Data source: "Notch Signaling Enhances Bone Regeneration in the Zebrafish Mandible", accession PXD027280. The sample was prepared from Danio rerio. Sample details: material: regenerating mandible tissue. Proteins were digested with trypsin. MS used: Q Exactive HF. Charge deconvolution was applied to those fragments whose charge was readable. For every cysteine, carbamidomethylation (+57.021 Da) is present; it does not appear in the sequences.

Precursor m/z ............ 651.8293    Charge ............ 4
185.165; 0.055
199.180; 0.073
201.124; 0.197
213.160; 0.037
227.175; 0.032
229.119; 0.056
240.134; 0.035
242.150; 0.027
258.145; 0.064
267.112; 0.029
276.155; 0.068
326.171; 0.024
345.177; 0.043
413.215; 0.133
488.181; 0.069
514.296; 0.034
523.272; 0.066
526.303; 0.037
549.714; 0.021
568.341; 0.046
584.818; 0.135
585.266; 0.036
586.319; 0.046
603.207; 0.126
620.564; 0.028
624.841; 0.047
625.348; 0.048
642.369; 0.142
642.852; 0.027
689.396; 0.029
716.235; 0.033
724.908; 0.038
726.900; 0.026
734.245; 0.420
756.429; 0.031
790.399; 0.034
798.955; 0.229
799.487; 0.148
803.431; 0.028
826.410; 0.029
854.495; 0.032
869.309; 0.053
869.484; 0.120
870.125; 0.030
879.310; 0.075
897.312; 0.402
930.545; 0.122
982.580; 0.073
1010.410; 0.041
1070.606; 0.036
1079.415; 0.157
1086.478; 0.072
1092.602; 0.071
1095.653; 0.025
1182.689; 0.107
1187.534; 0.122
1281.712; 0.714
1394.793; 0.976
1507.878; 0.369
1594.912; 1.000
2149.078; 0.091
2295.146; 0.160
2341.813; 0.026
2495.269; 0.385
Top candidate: MPCTEDYLSLILNRLCVLHEK
Posterior probability: 99%
Mods: only the fixed ones | Mass error: -1.1 ppm | Bond coverage: 10 of 20 | From protein: Albumin (ALB, P02769) | Residues whose order the peaks leave open: M1-D6, N13-V17, E20-K21
Assignments:
- y2, 276.155
- y3, 413.215
- y4, 526.303
- y9^2+, 584.818
- y10, 1281.712
- y11, 1394.793
- y12, 1507.878
- y13, 1594.912
- y14^2+, 854.495
- b6, 734.245
- b7, 897.312
- y2-H2O, 258.145
- b6-H2O, 716.235
- b7-H2O, 879.310
- b9-H2O, 1079.415
- internal VL-CO, 185.165
- internal LI-CO, 199.180
- internal LS, 201.124
- internal VL, 213.160
- internal LI, 227.175
- internal PCTE, 488.181
- internal PCTED, 603.207